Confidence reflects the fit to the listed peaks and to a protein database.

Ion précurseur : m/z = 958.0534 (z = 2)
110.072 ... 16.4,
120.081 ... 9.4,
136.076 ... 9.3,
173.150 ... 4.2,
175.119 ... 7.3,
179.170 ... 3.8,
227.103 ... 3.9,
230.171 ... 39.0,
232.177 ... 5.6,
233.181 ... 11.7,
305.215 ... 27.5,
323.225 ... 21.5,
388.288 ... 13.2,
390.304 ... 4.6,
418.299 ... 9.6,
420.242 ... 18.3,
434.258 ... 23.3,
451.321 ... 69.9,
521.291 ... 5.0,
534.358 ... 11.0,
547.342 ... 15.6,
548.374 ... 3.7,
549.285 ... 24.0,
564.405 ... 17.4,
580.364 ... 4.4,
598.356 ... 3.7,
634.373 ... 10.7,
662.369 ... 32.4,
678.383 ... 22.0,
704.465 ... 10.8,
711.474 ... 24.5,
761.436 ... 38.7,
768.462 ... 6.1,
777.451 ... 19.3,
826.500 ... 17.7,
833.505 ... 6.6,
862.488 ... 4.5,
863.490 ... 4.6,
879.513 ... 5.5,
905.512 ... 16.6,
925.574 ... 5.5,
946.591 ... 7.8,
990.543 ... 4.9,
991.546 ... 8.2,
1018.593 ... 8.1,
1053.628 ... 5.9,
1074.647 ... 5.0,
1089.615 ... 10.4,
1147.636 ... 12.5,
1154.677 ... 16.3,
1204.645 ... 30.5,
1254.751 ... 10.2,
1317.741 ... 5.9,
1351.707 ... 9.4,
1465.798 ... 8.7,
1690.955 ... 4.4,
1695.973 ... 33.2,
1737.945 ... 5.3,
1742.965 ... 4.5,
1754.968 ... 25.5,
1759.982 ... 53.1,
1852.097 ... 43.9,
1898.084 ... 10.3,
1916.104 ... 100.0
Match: (tmtpro)-DEIVTQVDFLK(tmtpro)
Chance of being right: 0.99
Modified residues: a TMTpro tag on the N-terminus and a TMTpro tag on K11
Chemical formula: C75[13C]14H145N15[15N]4O26
Calculated monoisotopic mass: 1914.0959 Da
Precursor mass error: -1.9 ppm
Protein match: Integrin beta (ITGB5, A0A9F2QXA7)
Organism: Python bivittatus
Residues whose order the peaks leave open: none
Peak labels: 451.321 y1, 564.405 y2, 711.474 y3, 826.500 y4, 925.574 y5, 1053.628 y6, 1154.677 y7, 420.242 b1, 549.285 b2, 662.369 b3, 761.436 b4, 862.488 b5, 990.543 b6, 1089.615 b7, 1204.645 b8, 1351.707 b9, 521.291 a2, 634.373 a3, 120.081 imm(F), 305.215 tag ion, 863.490 b5 13C

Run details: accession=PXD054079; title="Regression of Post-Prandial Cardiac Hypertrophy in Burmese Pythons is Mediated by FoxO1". Sampled organism(s): Python bivittatus. Sample conditions: material: heart ventricle tissue; mixed: pooled feeding timepoints (TMT multiplex). The proteins were cleaved with trypsin. Instrument | Q Exactive HF-X. Processing: isotope clusters collapsed and converted to charge 1; other peaks left as measured.